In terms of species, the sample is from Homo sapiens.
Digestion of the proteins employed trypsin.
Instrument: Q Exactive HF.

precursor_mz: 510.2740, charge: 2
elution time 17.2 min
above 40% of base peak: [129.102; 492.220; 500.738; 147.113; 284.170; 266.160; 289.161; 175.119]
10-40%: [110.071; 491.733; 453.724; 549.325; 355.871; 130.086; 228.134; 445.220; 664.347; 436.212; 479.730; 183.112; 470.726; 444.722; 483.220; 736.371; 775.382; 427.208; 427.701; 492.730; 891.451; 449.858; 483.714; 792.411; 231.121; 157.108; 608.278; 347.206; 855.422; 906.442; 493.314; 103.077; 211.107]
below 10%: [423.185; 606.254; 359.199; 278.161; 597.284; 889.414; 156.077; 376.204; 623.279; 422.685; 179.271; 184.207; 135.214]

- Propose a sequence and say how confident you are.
  INQDHKHK
How sure: very strong

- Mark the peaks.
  {"129.102": "y(1)-H2O", "147.113": "y(1)", "284.170": "y(2)", "266.160": "y(2)-H2O", "110.071": "immonium H", "453.724": "y(7)++", "549.325": "y(4)", "130.086": "y(1)-NH3", "228.134": "b(2)", "445.220": "y(7)-NH3++", "664.347": "y(5)", "444.722": "y(7)-H2O++", "736.371": "b(6)", "775.382": "y(6)-NH3", "792.411": "y(6)", "608.278": "b(5)", "855.422": "b(7)-H2O", "906.442": "y(7)", "211.107": "b(2)-NH3", "889.414": "y(7)-NH3"}

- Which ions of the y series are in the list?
  y1, y2, y4, y5, y6 and y7.